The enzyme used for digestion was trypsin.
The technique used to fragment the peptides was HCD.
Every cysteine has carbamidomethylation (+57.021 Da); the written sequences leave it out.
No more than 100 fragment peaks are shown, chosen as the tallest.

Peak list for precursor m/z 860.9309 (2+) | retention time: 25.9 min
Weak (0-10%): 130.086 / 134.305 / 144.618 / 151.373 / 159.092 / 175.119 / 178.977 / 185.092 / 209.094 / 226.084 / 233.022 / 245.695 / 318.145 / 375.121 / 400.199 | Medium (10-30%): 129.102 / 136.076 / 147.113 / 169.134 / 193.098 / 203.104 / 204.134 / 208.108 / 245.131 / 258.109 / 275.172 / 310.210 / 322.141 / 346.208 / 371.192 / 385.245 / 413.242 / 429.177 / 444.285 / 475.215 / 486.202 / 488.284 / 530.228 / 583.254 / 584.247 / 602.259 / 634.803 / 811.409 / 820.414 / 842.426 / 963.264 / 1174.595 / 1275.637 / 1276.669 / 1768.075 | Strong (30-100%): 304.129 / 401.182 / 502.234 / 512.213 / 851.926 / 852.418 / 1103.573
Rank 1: QPGYTAPSVASSSAAAAGK
ID confidence: 0.99
Chemical formula: C73H117N21O27 | Precursor mass error: +2.6 ppm | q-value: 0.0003 | Precursor neutral mass: 1719.847 Da | Stretches of unproven order: Q1-Y4, P7-V9, A10-S13
Explained peaks: 129.102 y1-H2O, 130.086 y1-NH3, 136.076 immonium Y, 147.113 y1, 185.092 int(PS), 204.134 y2, 208.108 b2-H2O, 209.094 b2-NH3, 275.172 y3, 304.129 int(GYT-H2O), 318.145 int(PGY), 322.141 int(GYT), 346.208 y4, 429.177 b4-NH3, 488.284 y6, 530.228 b5-NH3, 820.414 y10, 851.926 precursor-H2O++, 852.418 precursor-NH3++, 1103.573 y13, 1174.595 y14, 1275.637 y15